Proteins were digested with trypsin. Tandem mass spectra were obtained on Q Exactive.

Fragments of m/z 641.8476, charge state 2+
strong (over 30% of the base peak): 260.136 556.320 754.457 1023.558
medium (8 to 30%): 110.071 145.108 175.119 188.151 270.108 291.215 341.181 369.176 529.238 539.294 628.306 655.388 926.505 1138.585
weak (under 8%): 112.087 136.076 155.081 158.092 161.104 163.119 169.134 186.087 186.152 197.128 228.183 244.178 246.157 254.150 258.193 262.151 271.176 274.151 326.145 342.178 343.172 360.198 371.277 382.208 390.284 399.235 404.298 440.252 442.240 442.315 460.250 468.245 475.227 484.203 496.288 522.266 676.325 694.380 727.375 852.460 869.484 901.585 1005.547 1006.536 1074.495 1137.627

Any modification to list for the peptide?
Yes. Modification(s): an iTRAQ 4-plex tag on the N-terminus.

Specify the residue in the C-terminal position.
That is arginine (R).

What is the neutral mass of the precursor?
Taking the proton mass 1.00728 off the m/z and then multiplying by 2 gives 1281.681 Da.

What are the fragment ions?
175.119 -> y1 +R, 360.198 -> y3 +GQ, 556.320 -> y5 +PV, 655.388 -> y6 +V, 754.457 -> y7 +V, 869.484 -> y8 +D, 926.505 -> y9 +G, 1023.558 -> y10 +P, 260.136 -> b1 +[iTRAQ4plex]-D, 529.238 -> b4 +PGD, 628.306 -> b5 +V, 727.375 -> b6 +V, 158.092 -> y1-NH3, 343.172 -> y3-NH3, 442.240 -> y4-NH3, 539.294 -> y5-NH3, 852.460 -> y8-NH3, 1005.547 -> y10-H2O, 1006.536 -> y10-NH3, 155.081 -> int PG, 169.134 -> int VP-CO, 186.087 -> int GQ, 197.128 -> int VP, 254.150 -> int PVG, 270.108 -> int PGD, 369.176 -> int PGDV, 382.208 -> int PVGQ, 468.245 -> int PGDVV, 112.087 -> immonium R-NH3, 145.108 -> intact tag

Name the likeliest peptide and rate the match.
[iTRAQ4plex]-DPGDVVPVGQR (99%)

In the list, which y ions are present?
y1, y3, y5, y6, y7, y8, y9 and y10.